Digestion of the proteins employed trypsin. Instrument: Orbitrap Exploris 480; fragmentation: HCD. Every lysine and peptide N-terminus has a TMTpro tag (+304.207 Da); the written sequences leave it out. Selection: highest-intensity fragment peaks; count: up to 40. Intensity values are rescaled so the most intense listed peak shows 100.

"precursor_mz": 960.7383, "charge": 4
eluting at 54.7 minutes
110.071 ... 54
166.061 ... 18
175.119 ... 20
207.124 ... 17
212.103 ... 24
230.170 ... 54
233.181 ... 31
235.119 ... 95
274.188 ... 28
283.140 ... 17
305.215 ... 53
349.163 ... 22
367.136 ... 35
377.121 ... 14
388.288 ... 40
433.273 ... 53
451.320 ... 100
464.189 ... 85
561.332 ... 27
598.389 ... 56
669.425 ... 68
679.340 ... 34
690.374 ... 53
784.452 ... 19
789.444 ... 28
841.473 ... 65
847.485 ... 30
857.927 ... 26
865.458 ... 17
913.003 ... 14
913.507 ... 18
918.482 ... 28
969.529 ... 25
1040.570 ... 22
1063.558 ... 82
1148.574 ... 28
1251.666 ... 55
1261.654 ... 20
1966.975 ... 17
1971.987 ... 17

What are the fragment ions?
immonium H = 110.07, PH-CO internal = 207.12, PN internal = 212.10, PH internal = 235.12, PNA internal = 283.14, cleaved tag = 305.22, PHN internal = 349.16, HND internal = 367.14, b1 = 433.27, y1 = 451.32, DPHN internal = 464.19, b2 = 561.33, y2 = 598.39, y3 = 669.43, b3 = 690.37, y4 = 784.45, b4 = 789.44, y5 = 841.47, b9^2+ = 847.49, y13^2+ = 857.93, KMWD internal = 865.46, b10^2+ = 913.00, b10^2+ M+1 = 913.51, b5 = 918.48, y6 = 969.53, y7 = 1040.57, b12^2+ = 1063.56, b7 = 1148.57, y9 = 1251.67, b8 = 1261.65

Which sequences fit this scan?
QQEVETELKMWDPHNDPNAQGDAFK - 99%

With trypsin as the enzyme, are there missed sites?
No cut occurred after K9, so the count is 1.